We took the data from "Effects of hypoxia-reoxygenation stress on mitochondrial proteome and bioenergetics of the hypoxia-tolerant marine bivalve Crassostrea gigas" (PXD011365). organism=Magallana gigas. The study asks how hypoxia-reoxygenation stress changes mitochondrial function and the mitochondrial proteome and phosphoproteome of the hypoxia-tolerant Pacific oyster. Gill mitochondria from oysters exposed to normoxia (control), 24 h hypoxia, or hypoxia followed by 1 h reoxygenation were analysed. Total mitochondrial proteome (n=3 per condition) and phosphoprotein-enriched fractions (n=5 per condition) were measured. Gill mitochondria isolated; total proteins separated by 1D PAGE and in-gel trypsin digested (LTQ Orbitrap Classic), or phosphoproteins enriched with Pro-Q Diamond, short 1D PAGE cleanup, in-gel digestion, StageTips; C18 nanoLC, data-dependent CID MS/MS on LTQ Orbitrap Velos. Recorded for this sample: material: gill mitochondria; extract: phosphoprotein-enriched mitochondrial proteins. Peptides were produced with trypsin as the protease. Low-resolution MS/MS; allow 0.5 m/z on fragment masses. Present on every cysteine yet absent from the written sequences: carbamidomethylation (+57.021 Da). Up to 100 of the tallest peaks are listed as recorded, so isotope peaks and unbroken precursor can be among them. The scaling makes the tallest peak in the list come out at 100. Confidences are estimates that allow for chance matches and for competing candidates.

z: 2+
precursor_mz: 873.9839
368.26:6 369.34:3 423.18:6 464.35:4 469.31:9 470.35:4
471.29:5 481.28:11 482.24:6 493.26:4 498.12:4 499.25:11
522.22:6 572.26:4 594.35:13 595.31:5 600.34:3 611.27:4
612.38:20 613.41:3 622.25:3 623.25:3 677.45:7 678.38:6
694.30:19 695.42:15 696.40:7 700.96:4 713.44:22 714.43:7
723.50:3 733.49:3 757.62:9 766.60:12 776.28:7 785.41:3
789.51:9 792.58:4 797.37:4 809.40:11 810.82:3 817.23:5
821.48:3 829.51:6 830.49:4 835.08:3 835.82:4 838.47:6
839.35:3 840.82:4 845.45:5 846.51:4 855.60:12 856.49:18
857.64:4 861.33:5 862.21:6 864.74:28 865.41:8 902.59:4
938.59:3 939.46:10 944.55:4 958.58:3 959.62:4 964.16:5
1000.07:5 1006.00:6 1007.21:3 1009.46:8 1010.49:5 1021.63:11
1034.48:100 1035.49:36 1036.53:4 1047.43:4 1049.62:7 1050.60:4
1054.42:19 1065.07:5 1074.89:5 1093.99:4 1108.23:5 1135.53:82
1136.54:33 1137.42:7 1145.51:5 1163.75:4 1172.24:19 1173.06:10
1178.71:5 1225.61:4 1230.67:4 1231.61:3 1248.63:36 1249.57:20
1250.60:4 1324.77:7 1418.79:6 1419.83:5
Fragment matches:
  423.18 y3
  522.22 y4
  469.31 y8++
  1034.48 y9
  1135.53 y10
  1248.63 y11
  1418.79 y13
  766.60 y14++
  499.25 b5
  612.38 b6
  713.44 b7
  1225.61 b12
  1324.77 b13
  1230.67 y11-H2O
  757.62 y14-H2O++
  368.26 b4-H2O
  481.28 b5-H2O
  594.35 b6-H2O
  471.29 a5
  864.74 parent-H2O++
  613.41 b6 iso1
  714.43 b7 iso1
  1035.49 y9 iso1
  1136.54 y10 iso1
  1249.57 y11 iso1
  1419.83 y13 iso1
Possible identities:
#1 SQLGLLTPNTTVVFEK	0.99
PTMs: none
Precursor mass error: -1.8 ppm
Matched intensity: 53%
Measured neutral mass: 1745.953 Da